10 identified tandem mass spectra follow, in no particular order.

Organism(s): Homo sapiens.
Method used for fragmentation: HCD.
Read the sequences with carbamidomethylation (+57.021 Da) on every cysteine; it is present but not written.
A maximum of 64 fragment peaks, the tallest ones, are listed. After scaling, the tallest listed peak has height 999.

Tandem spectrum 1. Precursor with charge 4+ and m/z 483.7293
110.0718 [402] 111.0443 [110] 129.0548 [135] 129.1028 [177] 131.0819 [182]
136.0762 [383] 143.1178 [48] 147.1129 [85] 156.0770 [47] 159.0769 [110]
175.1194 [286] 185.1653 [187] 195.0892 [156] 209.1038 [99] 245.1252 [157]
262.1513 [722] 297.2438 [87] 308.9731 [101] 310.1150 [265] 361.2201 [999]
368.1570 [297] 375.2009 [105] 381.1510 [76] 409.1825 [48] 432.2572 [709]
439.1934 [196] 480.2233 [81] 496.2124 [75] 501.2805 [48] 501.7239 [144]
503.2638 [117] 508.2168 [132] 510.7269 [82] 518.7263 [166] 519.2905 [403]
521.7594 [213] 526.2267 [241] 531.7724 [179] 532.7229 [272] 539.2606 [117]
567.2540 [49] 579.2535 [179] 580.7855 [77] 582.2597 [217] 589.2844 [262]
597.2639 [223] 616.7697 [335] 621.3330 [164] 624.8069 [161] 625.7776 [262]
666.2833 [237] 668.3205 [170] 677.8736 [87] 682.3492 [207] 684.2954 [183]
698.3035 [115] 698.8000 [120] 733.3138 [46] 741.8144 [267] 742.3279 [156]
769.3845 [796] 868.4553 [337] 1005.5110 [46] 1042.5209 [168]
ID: TEHASASAN(deam)GHVSYSAVSR
P(correct): 0.99
Lower-ranked matches: n/a
Labelled peaks:
- 110.0718: immonium H
- 131.0819: internal AS-CO
- 136.0762: immonium Y
- 159.0769: internal AS
- 175.1194: y1+
- 195.0892: internal GH
- 209.1038: internal HA
- 245.1252: y2-NH3+
- 262.1513: y2+
- 310.1150: internal N(deam)GH
- 361.2201: y3+
- 368.1570: b3+
- 381.1510: internal AN(deam)GH
- 409.1825: internal N(deam)GHV
- 432.2572: y4+
- 439.1934: b4+
- 501.2805: y5-H2O+
- 503.2638: y9++
- 508.2168: b5-H2O+
- 519.2905: y5+
- 526.2267: b5+
- 531.7724: y10++
- 532.7229: b11++
- 579.2535: b6-H2O+
- 582.2597: b12++
- 589.2844: y11++
- 597.2639: b6+
- 616.7697: b13-H2O++
- 624.8069: y12++
- 625.7776: b13++
- 666.2833: b7-H2O+
- 668.3205: y13++
- 682.3492: y6+
- 684.2954: b7+
- 698.3035: b14-H2O++
- 698.8000: b14-NH3++
- 741.8144: b15-H2O++
- 769.3845: y7+
- 868.4553: y8+
- 1005.5110: y9+

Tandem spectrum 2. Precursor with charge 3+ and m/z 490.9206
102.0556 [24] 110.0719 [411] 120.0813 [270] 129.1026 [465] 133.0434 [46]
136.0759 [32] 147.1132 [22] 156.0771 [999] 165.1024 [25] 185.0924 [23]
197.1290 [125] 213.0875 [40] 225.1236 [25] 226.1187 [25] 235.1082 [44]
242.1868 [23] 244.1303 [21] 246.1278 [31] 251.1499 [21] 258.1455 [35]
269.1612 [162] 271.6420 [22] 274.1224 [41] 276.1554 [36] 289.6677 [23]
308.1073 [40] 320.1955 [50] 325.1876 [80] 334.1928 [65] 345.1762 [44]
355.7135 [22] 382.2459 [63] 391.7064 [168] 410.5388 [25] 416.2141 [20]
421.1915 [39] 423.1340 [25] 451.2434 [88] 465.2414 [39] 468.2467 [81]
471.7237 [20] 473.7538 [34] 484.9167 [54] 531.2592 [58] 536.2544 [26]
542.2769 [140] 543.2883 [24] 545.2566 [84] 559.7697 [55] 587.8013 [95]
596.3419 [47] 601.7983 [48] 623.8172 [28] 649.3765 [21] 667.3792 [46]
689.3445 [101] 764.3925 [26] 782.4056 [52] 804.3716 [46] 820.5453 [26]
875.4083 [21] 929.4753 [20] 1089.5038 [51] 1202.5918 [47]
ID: (pyro)-QLKDKADFCIIH
P(correct): 0.99
Lower-ranked matches: n/a
Labelled peaks:
- 110.0719: immonium H
- 120.0813: immonium F
- 133.0434: immonium C(cam)
- 156.0771: y1+
- 197.1290: a2+
- 225.1236: b2+
- 242.1868: internal LK
- 244.1303: internal KD
- 246.1278: internal CI-CO
- 251.1499: y2-H2O+
- 269.1612: y2+
- 271.6420: y4++
- 274.1224: internal CI
- 289.6677: b5-H2O++
- 308.1073: internal FC
- 325.1876: b6-H2O++
- 334.1928: b6++
- 345.1762: y5++
- 382.2459: y3+
- 391.7064: b7++
- 416.2141: y10+++
- 421.1915: internal FCI
- 423.1340: internal DFC
- 465.2414: b8++
- 468.2467: b4+
- 484.9167: p-H2O+++
- 536.2544: b9-H2O++
- 542.2769: y4+
- 545.2566: b9++
- 559.7697: y9++
- 596.3419: b5+
- 601.7983: b10++
- 623.8172: y10++
- 667.3792: b6+
- 689.3445: y5+
- 764.3925: b7-H2O+
- 782.4056: b7+
- 804.3716: y6+
- 875.4083: y7+
- 929.4753: b8+
- 1089.5038: b9+
- 1202.5918: b10+

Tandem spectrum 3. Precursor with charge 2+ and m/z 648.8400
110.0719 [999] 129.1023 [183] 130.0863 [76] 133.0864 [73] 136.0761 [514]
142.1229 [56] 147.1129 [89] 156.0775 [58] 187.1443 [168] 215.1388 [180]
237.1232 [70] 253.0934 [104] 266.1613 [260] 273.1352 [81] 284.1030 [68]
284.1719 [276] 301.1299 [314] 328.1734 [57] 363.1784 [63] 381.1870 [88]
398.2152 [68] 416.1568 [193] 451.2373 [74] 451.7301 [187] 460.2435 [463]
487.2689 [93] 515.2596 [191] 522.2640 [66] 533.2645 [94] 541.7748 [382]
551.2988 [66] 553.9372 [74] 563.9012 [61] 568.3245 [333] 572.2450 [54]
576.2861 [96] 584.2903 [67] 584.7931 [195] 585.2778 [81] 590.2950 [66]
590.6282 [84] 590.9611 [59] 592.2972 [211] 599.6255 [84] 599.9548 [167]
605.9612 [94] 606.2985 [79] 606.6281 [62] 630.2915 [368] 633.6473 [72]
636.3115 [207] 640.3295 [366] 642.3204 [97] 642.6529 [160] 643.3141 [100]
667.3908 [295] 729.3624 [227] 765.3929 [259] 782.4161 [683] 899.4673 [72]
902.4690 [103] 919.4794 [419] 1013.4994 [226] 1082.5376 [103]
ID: LTYHDVGLNHK
P(correct): 0.99
Lower-ranked matches: n/a
Labelled peaks:
- 110.0719: immonium H
- 129.1023: y1-H2O+
- 130.0863: y1-NH3+
- 136.0761: immonium Y
- 147.1129: y1+
- 187.1443: a2+
- 215.1388: b2+
- 253.0934: internal HD
- 266.1613: y2-H2O+
- 273.1352: internal YH-CO
- 284.1719: y2+
- 301.1299: internal YH
- 381.1870: y3-NH3+
- 398.2152: y3+
- 416.1568: internal YHD
- 451.2373: y8-H2O++
- 451.7301: y8-NH3++
- 460.2435: y8++
- 487.2689: a4+
- 515.2596: b4+
- 533.2645: y9-NH3++
- 541.7748: y9++
- 551.2988: y5-NH3+
- 568.3245: y5+
- 592.2972: y10++
- 630.2915: b5+
- 640.3295: p-NH3++
- 667.3908: y6+
- 729.3624: b6+
- 765.3929: y7-NH3+
- 782.4161: y7+
- 899.4673: b8+
- 919.4794: y8+
- 1013.4994: b9+
- 1082.5376: y9+

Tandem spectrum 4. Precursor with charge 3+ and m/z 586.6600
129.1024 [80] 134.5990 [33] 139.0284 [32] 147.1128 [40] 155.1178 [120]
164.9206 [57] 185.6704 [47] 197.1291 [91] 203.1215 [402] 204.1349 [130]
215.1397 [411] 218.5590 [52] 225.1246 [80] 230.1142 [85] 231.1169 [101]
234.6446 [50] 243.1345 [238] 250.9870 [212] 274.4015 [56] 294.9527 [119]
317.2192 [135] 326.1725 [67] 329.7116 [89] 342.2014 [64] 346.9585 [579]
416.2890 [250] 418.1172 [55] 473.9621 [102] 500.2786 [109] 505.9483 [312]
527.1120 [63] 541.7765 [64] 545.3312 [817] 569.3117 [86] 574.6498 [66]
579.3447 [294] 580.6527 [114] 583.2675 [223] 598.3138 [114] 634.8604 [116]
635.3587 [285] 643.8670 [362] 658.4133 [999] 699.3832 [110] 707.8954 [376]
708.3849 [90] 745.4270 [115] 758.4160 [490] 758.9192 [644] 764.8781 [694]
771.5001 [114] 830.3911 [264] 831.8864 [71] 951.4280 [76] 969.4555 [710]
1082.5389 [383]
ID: ELTQEEKELLEVIGK
P(correct): 0.90
Lower-ranked matches: n/a
Labelled peaks:
- 129.1024: y1-H2O+
- 147.1128: y1+
- 204.1349: y2+
- 215.1397: a2+
- 225.1246: b2-H2O+
- 230.1142: internal TQ
- 243.1345: b2+
- 317.2192: y3+
- 326.1725: b3-H2O+
- 329.7116: y6++
- 342.2014: internal LEV
- 416.2890: y4+
- 505.9483: y13+++
- 541.7765: b9-H2O++
- 545.3312: y5+
- 579.3447: y10++
- 580.6527: p-H2O+++
- 598.3138: b10-H2O++
- 634.8604: y11-H2O++
- 635.3587: y11-NH3++
- 643.8670: y11++
- 658.4133: y6+
- 699.3832: y12-NH3++
- 707.8954: y12++
- 758.4160: y13++
- 758.9192: y13++ iso1
- 771.5001: y7+
- 969.4555: b8-H2O+
- 1082.5389: b9-H2O+

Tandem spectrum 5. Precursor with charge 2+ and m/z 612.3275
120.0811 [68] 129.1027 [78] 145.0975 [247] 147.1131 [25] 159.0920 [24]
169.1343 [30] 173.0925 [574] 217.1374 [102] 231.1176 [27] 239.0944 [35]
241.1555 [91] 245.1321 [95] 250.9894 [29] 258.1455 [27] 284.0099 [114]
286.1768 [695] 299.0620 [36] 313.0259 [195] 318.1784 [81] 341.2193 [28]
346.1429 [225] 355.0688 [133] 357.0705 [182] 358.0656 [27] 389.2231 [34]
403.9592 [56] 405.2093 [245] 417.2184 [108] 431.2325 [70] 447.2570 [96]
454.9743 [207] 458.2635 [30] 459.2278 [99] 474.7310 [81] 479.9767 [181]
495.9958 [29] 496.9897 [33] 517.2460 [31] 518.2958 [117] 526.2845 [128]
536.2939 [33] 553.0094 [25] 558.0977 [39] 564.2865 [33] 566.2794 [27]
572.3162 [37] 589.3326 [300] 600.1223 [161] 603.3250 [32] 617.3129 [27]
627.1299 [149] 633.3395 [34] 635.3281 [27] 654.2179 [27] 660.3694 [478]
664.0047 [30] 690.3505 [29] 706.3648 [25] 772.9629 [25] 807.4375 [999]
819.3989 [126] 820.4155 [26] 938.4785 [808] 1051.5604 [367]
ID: TALMFAALSGNK
P(correct): 0.99
Lower-ranked matches: n/a
Labelled peaks:
- 120.0811: immonium F
- 129.1027: y1-H2O+
- 145.0975: a2+
- 147.1131: y1+
- 173.0925: b2+
- 217.1374: internal LM-CO
- 245.1321: internal LM
- 258.1455: internal LSG
- 286.1768: b3+
- 318.1784: y3+
- 389.2231: a4+
- 405.2093: y4+
- 417.2184: b4+
- 518.2958: y5+
- 526.2845: y10++
- 536.2939: a5+
- 564.2865: b5+
- 589.3326: y6+
- 603.3250: p-H2O++
- 617.3129: b6-H2O+
- 635.3281: b6+
- 660.3694: y7+
- 706.3648: b7+
- 807.4375: y8+
- 938.4785: y9+
- 1051.5604: y10+

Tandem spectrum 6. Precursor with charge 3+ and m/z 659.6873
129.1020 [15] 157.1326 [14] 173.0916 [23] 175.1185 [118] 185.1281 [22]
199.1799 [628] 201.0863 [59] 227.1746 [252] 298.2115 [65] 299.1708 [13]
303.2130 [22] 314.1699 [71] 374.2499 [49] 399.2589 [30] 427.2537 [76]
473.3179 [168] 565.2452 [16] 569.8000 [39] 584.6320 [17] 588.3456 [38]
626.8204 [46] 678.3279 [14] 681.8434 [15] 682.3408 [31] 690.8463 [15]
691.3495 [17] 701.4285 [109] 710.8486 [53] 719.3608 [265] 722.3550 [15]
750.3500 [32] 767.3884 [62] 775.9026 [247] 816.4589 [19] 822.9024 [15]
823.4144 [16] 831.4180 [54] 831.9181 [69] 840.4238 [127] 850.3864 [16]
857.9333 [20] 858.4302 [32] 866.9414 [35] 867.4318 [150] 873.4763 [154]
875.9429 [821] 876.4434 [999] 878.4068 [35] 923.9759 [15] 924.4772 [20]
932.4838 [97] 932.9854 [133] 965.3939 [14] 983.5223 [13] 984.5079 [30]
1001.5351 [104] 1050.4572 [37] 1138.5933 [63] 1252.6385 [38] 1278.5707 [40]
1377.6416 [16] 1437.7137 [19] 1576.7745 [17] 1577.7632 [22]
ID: IIAEIGQNHQGDLDVAKR
P(correct): 0.99
Lower-ranked matches: n/a
Labelled peaks:
- 157.1326: internal IA-CO
- 173.0916: internal AE-CO
- 175.1185: y1+
- 185.1281: internal IA
- 199.1799: a2+
- 201.0863: internal AE
- 227.1746: b2+
- 298.2115: b3+
- 299.1708: internal IGQ
- 303.2130: y2+
- 314.1699: internal IAE
- 374.2499: y3+
- 399.2589: a4+
- 427.2537: b4+
- 473.3179: y4+
- 569.8000: y10++
- 588.3456: y5+
- 626.8204: y11++
- 681.8434: y12-H2O++
- 682.3408: y12-NH3++
- 690.8463: y12++
- 691.3495: y12++ iso1
- 701.4285: y6+
- 710.8486: y13-NH3++
- 719.3608: y13++
- 767.3884: y14-NH3++
- 775.9026: y14++
- 816.4589: y7+
- 831.4180: y15-H2O++
- 831.9181: y15-NH3++
- 840.4238: y15++
- 866.9414: y16-H2O++
- 867.4318: y16-NH3++
- 873.4763: y8+
- 875.9429: y16++
- 876.4434: y16++ iso1
- 923.9759: y17-NH3++
- 924.4772: y17-NH3++ iso1
- 932.4838: y17++
- 932.9854: y17++ iso1
- 983.5223: y9-H2O+
- 984.5079: y9-NH3+
- 1001.5351: y9+
- 1138.5933: y10+
- 1252.6385: y11+
- 1437.7137: y13+

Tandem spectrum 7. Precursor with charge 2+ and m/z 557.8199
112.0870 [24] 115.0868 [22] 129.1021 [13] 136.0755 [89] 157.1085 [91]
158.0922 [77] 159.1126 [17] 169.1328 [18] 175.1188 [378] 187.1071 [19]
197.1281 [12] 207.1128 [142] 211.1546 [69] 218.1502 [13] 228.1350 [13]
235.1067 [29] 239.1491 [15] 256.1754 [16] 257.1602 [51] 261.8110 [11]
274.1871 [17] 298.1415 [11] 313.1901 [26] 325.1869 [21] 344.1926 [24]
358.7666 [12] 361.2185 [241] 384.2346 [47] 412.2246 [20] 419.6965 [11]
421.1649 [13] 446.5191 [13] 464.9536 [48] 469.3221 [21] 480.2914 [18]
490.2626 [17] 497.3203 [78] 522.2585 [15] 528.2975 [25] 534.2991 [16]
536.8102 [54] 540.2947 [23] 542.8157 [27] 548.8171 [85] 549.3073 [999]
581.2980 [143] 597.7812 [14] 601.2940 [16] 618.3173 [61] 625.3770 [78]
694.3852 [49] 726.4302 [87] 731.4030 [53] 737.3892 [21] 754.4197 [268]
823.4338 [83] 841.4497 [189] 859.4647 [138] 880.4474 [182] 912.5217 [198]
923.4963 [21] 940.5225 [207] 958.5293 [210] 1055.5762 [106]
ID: RVQIQESVR
P(correct): 0.99
Lower-ranked matches: n/a
Labelled peaks:
- 112.0870: immonium R-NH3
- 157.1085: y1-H2O+
- 158.0922: y1-NH3+
- 159.1126: internal SV-CO
- 175.1188: y1+
- 187.1071: internal SV
- 228.1350: internal VQ
- 239.1491: b2-NH3+
- 256.1754: b2+
- 257.1602: y2-NH3+
- 274.1871: y2+
- 313.1901: b5++
- 344.1926: y3-NH3+
- 361.2185: y3+
- 384.2346: b3+
- 412.2246: b7-H2O++
- 469.3221: a4+
- 480.2914: b4-NH3+
- 490.2626: y4+
- 497.3203: b4+
- 548.8171: p-H2O++
- 549.3073: p-NH3++
- 601.2940: y5-NH3+
- 618.3173: y5+
- 625.3770: b5+
- 731.4030: y6+
- 737.3892: b6-NH3+
- 754.4197: b6+
- 823.4338: b7-H2O+
- 841.4497: b7+
- 859.4647: y7+
- 912.5217: a8+
- 923.4963: b8-NH3+
- 940.5225: b8+
- 958.5293: y8+

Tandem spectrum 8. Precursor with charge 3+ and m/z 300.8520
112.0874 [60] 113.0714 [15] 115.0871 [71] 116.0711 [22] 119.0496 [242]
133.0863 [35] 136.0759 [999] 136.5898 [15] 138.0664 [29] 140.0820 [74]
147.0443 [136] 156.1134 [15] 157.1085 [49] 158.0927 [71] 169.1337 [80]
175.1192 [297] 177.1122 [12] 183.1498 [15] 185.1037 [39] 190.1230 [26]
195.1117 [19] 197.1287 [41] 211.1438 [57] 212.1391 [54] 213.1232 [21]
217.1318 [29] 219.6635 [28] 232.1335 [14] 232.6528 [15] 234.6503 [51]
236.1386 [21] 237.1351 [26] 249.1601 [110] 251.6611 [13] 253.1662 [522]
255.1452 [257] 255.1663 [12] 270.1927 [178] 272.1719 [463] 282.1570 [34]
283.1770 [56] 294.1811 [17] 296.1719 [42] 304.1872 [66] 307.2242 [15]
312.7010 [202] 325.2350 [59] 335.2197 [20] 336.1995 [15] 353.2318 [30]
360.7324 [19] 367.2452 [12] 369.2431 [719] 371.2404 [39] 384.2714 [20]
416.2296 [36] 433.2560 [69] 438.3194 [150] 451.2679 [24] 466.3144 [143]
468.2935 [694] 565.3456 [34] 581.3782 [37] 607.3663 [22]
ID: YLRPVPR
P(correct): 0.99
Lower-ranked matches: n/a
Labelled peaks:
- 112.0874: immonium R-NH3
- 136.0759: immonium Y
- 136.5898: y2++
- 157.1085: y1-H2O+
- 158.0927: y1-NH3+
- 169.1337: internal PV-CO
- 175.1192: y1+
- 197.1287: internal PV
- 217.1318: b3++
- 234.6503: y4++
- 249.1601: a2+
- 255.1452: y2-NH3+
- 270.1927: internal LR
- 272.1719: y2+
- 294.1811: internal PVP
- 304.1872: y5-NH3++
- 312.7010: y5++
- 353.2318: y3-H2O+
- 360.7324: y6-NH3++
- 367.2452: internal LRP
- 369.2431: y6++
- 371.2404: y3+
- 416.2296: b3-NH3+
- 433.2560: b3+
- 451.2679: y4-NH3+
- 466.3144: internal LRPV
- 468.2935: y4+
- 607.3663: y5-NH3+

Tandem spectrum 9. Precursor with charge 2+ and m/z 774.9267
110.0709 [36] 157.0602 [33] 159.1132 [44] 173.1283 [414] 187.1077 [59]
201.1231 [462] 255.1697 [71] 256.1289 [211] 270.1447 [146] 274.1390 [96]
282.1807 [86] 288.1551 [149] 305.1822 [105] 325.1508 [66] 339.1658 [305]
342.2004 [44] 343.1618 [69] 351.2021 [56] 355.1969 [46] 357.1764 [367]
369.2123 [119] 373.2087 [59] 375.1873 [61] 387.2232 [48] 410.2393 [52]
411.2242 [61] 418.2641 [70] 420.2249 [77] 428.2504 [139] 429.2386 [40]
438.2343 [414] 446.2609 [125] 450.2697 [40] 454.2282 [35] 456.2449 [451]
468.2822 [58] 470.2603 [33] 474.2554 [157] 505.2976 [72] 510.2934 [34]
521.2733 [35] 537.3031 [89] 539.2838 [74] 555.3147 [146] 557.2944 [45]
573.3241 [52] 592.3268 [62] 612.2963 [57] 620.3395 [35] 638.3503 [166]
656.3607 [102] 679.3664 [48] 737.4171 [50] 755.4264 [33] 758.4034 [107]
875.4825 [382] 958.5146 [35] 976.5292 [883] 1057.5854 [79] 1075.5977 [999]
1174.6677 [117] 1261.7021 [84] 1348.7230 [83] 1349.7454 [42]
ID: SLSSVVTVPSSSLGTK
P(correct): 0.99
Lower-ranked matches: n/a
Labelled peaks:
- 159.1132: internal SV-CO
- 173.1283: a2+
- 187.1077: internal SV
- 201.1231: b2+
- 256.1289: internal SSV-H2O
- 270.1447: b3-H2O+
- 274.1390: internal SSV
- 288.1551: b3+
- 305.1822: y3+
- 357.1764: b4-H2O+
- 373.2087: internal SSVV
- 375.1873: b4+
- 387.2232: internal LSSV
- 418.2641: y4+
- 429.2386: y9-H2O++
- 446.2609: a5+
- 456.2449: b5-H2O+
- 474.2554: b5+
- 505.2976: y5+
- 555.3147: b6-H2O+
- 573.3241: b6+
- 592.3268: y6+
- 656.3607: b7-H2O+
- 679.3664: y7+
- 755.4264: b8-H2O+
- 758.4034: y8-H2O+
- 875.4825: y9+
- 958.5146: y10-H2O+
- 976.5292: y10+
- 1057.5854: y11-H2O+
- 1075.5977: y11+
- 1174.6677: y12+
- 1261.7021: y13+
- 1348.7230: y14+

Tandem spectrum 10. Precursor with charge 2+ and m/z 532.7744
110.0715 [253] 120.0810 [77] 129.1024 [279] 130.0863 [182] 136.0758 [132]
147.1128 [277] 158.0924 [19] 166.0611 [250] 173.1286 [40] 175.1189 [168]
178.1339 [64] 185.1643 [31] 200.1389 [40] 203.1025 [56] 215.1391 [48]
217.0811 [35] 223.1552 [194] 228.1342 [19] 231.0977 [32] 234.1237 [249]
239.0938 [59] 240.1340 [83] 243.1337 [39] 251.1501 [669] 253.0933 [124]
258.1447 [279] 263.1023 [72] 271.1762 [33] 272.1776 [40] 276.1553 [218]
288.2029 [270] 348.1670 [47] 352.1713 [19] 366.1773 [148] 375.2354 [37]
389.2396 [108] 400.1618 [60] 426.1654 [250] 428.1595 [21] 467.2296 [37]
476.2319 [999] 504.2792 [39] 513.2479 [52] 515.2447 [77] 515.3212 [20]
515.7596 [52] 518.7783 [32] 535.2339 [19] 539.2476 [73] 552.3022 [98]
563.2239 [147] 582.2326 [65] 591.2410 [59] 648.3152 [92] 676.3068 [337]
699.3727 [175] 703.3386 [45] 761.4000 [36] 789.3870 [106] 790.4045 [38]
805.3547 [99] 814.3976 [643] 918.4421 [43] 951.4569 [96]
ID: LHDFYIEK
P(correct): 0.99
Lower-ranked matches: n/a
Labelled peaks:
- 110.0715: immonium H
- 120.0810: immonium F
- 129.1024: y1-H2O+
- 130.0863: y1-NH3+
- 136.0758: immonium Y
- 147.1128: y1+
- 215.1391: internal IE-CO
- 223.1552: a2+
- 243.1337: internal IE
- 251.1501: b2+
- 253.0933: internal HD
- 258.1447: y2-H2O+
- 263.1023: internal DF
- 276.1553: y2+
- 348.1670: b3-H2O+
- 366.1773: b3+
- 389.2396: y3+
- 400.1618: internal HDF
- 426.1654: internal DFY
- 467.2296: y7-H2O++
- 476.2319: y7++
- 513.2479: b4+
- 539.2476: internal DFYI
- 552.3022: y4+
- 563.2239: internal HDFY
- 648.3152: a5+
- 676.3068: b5+
- 699.3727: y5+
- 761.4000: a6+
- 789.3870: b6+
- 814.3976: y6+
- 918.4421: b7+
- 951.4569: y7+